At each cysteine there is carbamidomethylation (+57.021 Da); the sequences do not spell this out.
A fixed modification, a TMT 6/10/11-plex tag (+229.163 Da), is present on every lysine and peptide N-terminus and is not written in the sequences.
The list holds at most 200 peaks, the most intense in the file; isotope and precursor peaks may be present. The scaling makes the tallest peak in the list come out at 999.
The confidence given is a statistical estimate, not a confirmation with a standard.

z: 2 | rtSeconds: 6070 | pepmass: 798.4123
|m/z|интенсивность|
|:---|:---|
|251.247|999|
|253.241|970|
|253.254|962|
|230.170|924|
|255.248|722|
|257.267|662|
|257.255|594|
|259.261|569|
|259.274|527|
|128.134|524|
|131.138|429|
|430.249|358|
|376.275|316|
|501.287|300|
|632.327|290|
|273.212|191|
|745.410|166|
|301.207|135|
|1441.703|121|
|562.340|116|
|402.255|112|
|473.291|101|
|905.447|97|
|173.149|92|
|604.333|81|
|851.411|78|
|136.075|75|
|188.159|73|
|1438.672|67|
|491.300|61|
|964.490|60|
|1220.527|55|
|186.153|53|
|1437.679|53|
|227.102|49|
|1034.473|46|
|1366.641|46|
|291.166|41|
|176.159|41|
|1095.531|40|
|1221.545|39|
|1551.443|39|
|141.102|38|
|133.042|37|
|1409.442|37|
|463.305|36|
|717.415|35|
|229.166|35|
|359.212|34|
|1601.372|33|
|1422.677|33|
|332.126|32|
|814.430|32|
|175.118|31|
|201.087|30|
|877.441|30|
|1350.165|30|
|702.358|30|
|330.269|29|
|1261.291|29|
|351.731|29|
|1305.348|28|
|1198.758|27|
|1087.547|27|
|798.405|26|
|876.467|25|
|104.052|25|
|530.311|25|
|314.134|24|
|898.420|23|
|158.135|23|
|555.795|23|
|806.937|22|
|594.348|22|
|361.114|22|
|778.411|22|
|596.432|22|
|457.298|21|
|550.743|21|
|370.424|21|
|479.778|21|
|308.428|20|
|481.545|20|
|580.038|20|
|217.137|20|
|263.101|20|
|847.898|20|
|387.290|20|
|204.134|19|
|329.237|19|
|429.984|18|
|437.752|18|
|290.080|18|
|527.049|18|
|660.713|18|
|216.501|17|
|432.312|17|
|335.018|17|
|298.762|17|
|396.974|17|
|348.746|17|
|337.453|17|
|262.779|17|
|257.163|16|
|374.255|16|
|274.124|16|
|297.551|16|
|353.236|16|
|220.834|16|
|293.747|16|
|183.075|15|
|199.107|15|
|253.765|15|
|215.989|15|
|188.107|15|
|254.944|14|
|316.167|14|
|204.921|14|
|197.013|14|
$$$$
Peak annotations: {"376.275": "y1 +K", "491.300": "y2 +D", "562.340": "y3 +A", "851.411": "y5 +CE", "964.490": "y6 +L", "1095.531": "y7 +M", "301.207": "b1 +A", "430.249": "b2 +E", "501.287": "b3 +A", "632.327": "b4 +M", "745.410": "b5 +L", "905.447": "b6 +C", "1034.473": "b7 +E", "273.212": "a1", "402.255": "a2", "473.291": "a3", "604.333": "a4", "717.415": "a5", "877.441": "a6", "316.167": "internal AML", "332.126": "internal EAM", "104.052": "M immonium", "133.042": "C(cam) immonium", "230.170": "tag ion", "128.134": "reporter ion", "131.138": "reporter ion"}
Proposed sequence: AEAMLCEADK, 0.99
Formula: C61[13C]8H116N14[15N]2O22S2; Monoisotopic mass: 1594.8101 Da; Matched intensity: 35%; Cleavages seen: 9 of 9; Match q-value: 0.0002; Source protein: Plastin-3 (MGAL_10B016256, A0A8B6C763); Location: 329-338; Taxon: Mytilus galloprovincialis; Order taken from the database: none

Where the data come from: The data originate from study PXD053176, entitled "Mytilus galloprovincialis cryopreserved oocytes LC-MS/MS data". Derived from Mytilus galloprovincialis. Sample conditions: material: oocytes; multiplexed conditions: seawater control, DMSO 1.5 M, ethylene glycol 1.5 M, each cryoprotectant with flash freezing or monitored slow freezing; fraction: 3. The sample was digested using trypsin. Which instrument? LTQ Orbitrap Elite.